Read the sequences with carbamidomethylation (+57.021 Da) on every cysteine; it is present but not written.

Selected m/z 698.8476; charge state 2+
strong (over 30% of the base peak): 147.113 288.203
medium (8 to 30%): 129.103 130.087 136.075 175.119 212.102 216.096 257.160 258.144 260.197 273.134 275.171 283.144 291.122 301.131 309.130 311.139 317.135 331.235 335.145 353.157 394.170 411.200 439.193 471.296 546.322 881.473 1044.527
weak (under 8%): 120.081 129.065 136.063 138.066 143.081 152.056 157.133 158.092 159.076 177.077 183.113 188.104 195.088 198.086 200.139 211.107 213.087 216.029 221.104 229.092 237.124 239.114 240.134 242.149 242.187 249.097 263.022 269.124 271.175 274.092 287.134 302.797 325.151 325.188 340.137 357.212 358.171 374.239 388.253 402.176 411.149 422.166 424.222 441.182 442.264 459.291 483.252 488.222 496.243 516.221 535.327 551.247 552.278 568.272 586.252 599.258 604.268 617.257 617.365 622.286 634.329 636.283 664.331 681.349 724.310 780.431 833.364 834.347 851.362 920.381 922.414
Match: NTHYTYASQALK [near certain]
Theoretical neutral mass: 1395.6783 Da
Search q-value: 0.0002
Protein: Oxidoreductase (PMI1302, B4EVZ3)
Organism: Proteus mirabilis
Neutral mass: 1395.681 Da
Termini: one end was not made by the enzyme
Ions assigned:
y1-H2O: 129.103
y1-NH3: 130.087
imm Y: 136.075
y1: 147.113
a2: 188.104
b2-H2O: 198.086
b2: 216.096
y2-H2O: 242.187
y2: 260.197
int. ASQ-H2O: 269.124
int. ASQ: 287.134
y3: 331.235
b3-H2O: 335.145
b3: 353.157
int. ASQA: 358.171
int. THY: 402.176
y4-NH3: 442.264
y4: 459.291
a4: 488.222
b4: 516.221
y5: 546.322
b5-H2O: 599.258
b5: 617.257
y6: 617.365
y7: 780.431
b7-H2O: 833.364
b7-NH3: 834.347
b7: 851.362
y8: 881.473
b8-H2O: 920.381
y9: 1044.527

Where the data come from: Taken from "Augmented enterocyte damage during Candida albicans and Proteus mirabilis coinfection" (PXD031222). Organisms in this study: Candida albicans and Proteus mirabilis HI4320. Conditions of this sample: strain: HI4320; medium: KBM cell culture medium; treatment: none (unconditioned medium); time: 5 h. Proteins were cut into peptides with trypsin. What were the spectra measured on? Q Exactive HF.